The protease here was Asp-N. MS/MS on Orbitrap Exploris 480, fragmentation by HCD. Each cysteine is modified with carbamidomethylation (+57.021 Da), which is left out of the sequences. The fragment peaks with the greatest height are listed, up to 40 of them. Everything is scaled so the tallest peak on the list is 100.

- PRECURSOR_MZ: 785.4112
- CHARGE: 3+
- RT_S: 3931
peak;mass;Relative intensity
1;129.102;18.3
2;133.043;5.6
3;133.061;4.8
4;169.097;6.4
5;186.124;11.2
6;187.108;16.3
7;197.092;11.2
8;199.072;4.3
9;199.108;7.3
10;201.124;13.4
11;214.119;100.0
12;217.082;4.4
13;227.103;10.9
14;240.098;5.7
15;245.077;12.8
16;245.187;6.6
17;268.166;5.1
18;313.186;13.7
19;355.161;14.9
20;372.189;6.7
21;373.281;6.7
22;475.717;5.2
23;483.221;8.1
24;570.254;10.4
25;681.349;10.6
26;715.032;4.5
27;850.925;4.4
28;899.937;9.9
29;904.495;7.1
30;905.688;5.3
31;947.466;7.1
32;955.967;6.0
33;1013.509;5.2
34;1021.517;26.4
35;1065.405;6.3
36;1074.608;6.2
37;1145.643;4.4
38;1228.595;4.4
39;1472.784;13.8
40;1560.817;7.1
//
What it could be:
  VNVPEQQSPETAAVCKNEKLL: 90%
Mods: only the fixed ones
Calculated monoisotopic mass: 2353.1948 Da
Error: +7.2 ppm
Peptide ends: one end was not made by the enzyme
Residues the ladder does not order: V1-N2, P4-S8, P9-T11, A13-V14, C15-E18
Matched peaks: 133.043 imm. C(cam); 186.124 a2; 197.092 b2-17; 199.108 int PE-28; 214.119 b2; 227.103 int PE; 245.187 y2; 313.186 b3; 355.161 int PEQ; 372.189 int KNE; 373.281 y3; 483.221 int PEQQ; 570.254 int PEQQS; 681.349 y18^3; 904.495 y7; 1021.517 y18^2; 1074.608 y9; 1145.643 y10; 1472.784 y13